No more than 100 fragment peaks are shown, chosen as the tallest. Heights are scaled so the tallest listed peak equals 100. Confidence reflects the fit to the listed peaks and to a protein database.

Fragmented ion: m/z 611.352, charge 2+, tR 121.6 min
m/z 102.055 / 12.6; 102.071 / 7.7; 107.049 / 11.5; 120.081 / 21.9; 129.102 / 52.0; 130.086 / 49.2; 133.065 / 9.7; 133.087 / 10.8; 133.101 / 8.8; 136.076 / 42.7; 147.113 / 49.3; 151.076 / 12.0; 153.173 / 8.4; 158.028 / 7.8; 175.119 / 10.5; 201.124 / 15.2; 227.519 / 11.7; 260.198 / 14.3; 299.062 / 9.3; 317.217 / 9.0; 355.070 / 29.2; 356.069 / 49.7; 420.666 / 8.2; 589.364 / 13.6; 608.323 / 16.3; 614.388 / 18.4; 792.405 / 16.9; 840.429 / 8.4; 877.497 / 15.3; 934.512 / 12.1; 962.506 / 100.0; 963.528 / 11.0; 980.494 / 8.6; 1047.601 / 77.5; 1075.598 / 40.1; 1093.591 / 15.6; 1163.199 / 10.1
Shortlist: {"(fo)-FYIRPSLGLK": "80%"}
Peak labels:
m/z 120.081: imm F
m/z 129.102: y1-H2O
m/z 130.086: y1-NH3
m/z 136.076: imm Y
m/z 147.113: y1
m/z 201.124: internal SL
m/z 260.198: y2
m/z 317.217: y3
m/z 608.323: b4
m/z 614.388: y6
m/z 792.405: b6
m/z 934.512: a8
m/z 962.506: b8
m/z 1047.601: a9
m/z 1075.598: b9

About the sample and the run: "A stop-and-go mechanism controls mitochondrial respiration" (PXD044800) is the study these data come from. The specimen is from Saccharomyces cerevisiae. Experimental condition: material: mitochondria. Protease: trypsin. For these measurements the instrument was Orbitrap Exploris 480.